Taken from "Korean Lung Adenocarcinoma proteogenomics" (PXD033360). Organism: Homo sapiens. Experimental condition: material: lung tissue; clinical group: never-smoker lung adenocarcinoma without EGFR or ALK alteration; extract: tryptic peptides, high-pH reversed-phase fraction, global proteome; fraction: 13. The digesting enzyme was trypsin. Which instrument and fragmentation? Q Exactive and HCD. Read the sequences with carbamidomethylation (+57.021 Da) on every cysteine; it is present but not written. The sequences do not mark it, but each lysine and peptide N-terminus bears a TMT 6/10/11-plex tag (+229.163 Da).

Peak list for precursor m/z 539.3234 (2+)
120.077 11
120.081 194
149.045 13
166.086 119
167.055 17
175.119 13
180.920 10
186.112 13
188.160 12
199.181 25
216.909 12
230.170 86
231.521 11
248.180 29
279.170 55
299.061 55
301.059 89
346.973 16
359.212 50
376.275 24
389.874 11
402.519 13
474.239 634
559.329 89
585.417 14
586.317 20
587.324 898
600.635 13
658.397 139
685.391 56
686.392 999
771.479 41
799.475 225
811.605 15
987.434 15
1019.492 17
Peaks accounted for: 166.09 -> y1 | 279.17 -> y2 | 359.21 -> b1 | 474.24 -> b2 | 587.32 -> b3 | 686.39 -> b4 | 799.48 -> b5 | 559.33 -> a3 | 658.40 -> a4 | 771.48 -> a5 | 120.08 -> imm F | 230.17 -> intact tag
Leading candidate: EDLVILF, 99%
Molecular formula: C49[13C]4H85N8[15N]O14 | Precursor mass error: +0.2 ppm | Explained intensity: 87% | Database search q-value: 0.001 | Protein: Procollagen-lysine,2-oxoglutarate 5-dioxygenase 1 (PLOD1, Q02809) | Protein's organism: Homo sapiens | Measured neutral mass: 1076.632 Da | Order taken from the database: none